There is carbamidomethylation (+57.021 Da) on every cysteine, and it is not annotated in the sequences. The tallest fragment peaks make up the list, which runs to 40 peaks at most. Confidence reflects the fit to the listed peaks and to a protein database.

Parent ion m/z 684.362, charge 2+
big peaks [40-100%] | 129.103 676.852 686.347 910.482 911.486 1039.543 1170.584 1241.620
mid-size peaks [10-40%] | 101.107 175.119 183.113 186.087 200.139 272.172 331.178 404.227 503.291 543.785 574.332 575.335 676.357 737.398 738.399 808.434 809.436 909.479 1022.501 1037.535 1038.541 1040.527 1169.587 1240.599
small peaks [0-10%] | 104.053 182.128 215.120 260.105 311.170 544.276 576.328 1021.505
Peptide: KAMQTAYAVSAAR
Reliability: 99%
Modified residues: none | Calculated monoisotopic mass: 1366.7027 Da | Bond coverage: 9 of 12 | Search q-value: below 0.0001 | Neutral mass: 1366.709 Da | Order taken from the database: K1-A2, S10-A12
Peak assignments:
a1	101.107
imm. M	104.053
y1	175.119
b2-H2O	182.128
b2-NH3	183.113
b2	200.139
b3	331.178
y4	404.227
y5	503.291
y6	574.332
y7	737.398
y8	808.434
y9	909.479
y10	1037.535

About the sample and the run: The sample was taken from Burkholderia sp. H5.7(2011). Conditions of this sample: strain: SRS-46; genome: SAMN08567954; material: cells; treatment: uranyl nitrate; dose: 1000 µM uranium; time: 1 day; medium: 4 M medium with 0.04% yeast extract. The protein sample was treated with trypsin for digestion. Mass spectrometer used: Q Exactive.